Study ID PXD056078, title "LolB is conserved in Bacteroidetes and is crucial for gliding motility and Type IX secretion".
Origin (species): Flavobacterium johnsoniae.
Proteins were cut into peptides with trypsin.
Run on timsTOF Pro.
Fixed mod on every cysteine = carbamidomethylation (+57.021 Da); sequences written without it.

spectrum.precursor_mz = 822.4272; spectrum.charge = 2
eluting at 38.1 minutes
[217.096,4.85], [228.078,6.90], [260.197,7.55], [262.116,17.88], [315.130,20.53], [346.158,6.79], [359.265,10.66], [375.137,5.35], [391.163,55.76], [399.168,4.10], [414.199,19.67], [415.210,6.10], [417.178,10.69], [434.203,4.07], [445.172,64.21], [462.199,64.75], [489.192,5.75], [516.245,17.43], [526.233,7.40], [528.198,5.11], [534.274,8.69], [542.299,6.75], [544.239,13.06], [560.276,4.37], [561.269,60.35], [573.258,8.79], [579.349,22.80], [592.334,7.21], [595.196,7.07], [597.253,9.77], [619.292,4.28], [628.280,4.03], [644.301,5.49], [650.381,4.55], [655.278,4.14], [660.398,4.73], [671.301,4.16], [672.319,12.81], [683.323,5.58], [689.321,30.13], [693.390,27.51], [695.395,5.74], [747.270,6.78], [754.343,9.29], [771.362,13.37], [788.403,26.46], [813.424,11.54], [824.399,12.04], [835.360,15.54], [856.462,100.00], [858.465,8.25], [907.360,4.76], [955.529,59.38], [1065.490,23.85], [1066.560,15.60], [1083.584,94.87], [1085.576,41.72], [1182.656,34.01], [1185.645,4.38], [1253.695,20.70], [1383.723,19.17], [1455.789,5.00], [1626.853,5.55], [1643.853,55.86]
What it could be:
* FNEAVQVYNGYVLK: firm
PTMs: none; Monoisotopic mass: 1642.8355 Da; Mass error: +2.6 ppm; Bond coverage: 10 of 13; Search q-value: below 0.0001; Species: Flavobacterium johnsoniae; Observed mass: 1642.840 Da
Peak annotations: 260.20 (y2+); 359.27 (y3+); 579.35 (y5+); 693.39 (y6+); 856.46 (y7+); 955.53 (y8+); 1083.58 (y9+); 542.30 (y9++); 1182.66 (y10+); 1253.70 (y11+); 262.12 (b2+); 391.16 (b3+); 462.20 (b4+); 561.27 (b5+); 689.32 (b6+); 788.40 (b7+); 1065.49 (b9+); 1066.56 (y9-NH3+); 445.17 (b4-NH3+); 544.24 (b5-NH3+); 771.36 (b7-NH3+); 434.20 (a4+); 813.42 (p-H2O++); 1643.85 (p+); 315.13 (NEA internal); 414.20 (NEAV internal)